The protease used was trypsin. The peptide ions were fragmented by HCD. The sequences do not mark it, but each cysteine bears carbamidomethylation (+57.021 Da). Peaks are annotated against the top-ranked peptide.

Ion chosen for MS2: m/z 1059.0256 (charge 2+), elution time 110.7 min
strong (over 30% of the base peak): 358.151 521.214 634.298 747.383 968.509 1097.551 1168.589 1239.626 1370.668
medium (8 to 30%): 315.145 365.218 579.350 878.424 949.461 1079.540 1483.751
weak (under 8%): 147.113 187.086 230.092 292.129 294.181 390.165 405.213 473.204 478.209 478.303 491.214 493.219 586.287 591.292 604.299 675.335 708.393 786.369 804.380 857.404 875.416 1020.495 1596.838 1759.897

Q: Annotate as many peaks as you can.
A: [(521.214, "b3"), (634.298, "b4"), (747.383, "b5"), (358.151, "b2"), (968.509, "y8"), (1168.589, "y10"), (1239.626, "y11"), (1370.668, "y12"), (1097.551, "y9"), (1483.751, "y13"), (878.424, "b6"), (365.218, "y3"), (949.461, "b7"), (579.350, "y5"), (1079.540, "y9-H2O"), (230.092, "b1"), (1596.838, "y14"), (294.181, "y2"), (478.303, "y4"), (675.335, "int PYETIA"), (390.165, "int EPY"), (147.113, "y1"), (405.213, "int QYL"), (493.219, "a3"), (1759.897, "y15"), (491.214, "int PYET"), (292.129, "int QY"), (708.393, "y6"), (604.299, "int PYETI"), (1020.495, "b8")]

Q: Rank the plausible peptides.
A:
1) [Carbamyl]-WQYLLMAAEPYETIAFK [99%]

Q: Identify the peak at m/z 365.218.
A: m/z 365.218 is assigned as y3, that is, the last 3 residues (AFK), charge 1+.